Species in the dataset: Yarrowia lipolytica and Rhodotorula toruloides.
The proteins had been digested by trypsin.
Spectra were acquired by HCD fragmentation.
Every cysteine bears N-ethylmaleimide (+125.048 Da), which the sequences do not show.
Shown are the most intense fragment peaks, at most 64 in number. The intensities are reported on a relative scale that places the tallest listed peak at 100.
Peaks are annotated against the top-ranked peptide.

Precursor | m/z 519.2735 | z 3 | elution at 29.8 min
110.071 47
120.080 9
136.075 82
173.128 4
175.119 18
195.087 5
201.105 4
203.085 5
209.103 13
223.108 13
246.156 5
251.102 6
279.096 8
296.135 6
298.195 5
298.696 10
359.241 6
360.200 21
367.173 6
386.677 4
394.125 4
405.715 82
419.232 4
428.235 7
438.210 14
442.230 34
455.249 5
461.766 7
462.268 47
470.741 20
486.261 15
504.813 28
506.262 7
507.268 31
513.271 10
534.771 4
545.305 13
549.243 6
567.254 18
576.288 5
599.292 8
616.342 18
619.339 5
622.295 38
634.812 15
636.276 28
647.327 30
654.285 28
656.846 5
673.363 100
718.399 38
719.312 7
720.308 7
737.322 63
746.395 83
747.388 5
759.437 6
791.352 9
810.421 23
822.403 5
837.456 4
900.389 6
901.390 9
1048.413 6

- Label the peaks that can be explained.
  110.07 = immonium H | 120.08 = immonium F | 175.12 = y(1) | 195.09 = HG internal | 359.24 = y(3) | 405.72 = y(8)^2 | 442.23 = b(9)^2 | 455.25 = y(9)^2 | 470.74 = b(10)^2 | 506.26 = b(11)^2 | 513.27 = precursor-18^3 | 534.77 = b(12)^2 | 545.31 = y(5) | 576.29 = b(6) | 599.29 = b(13)^2 | 616.34 = y(6) | 634.81 = b(14)^2 | 647.33 = b(7) | 656.85 = y(14)^2 | 673.36 = y(7) | 718.40 = a(8) | 746.40 = b(8) | 810.42 = y(8)

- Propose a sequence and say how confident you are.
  {"SRGAFGAVHGAGEAIR": "confident"}

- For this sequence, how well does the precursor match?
  The m/z should be 519.2745 in theory, so the error is -1.8 ppm.

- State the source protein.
  Uncharacterized protein (AAT19DRAFT_9427, A0A2T0A251, Rhodotorula toruloides), residues 30 to 45.

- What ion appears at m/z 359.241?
  The peak at m/z 359.241 is the ion y(3), which here means the last 3 residues (AIR), charge 1+.

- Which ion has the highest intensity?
  m/z 673.363 is labelled y(7), which refers to the last 7 residues (GAGEAIR), charge 1+.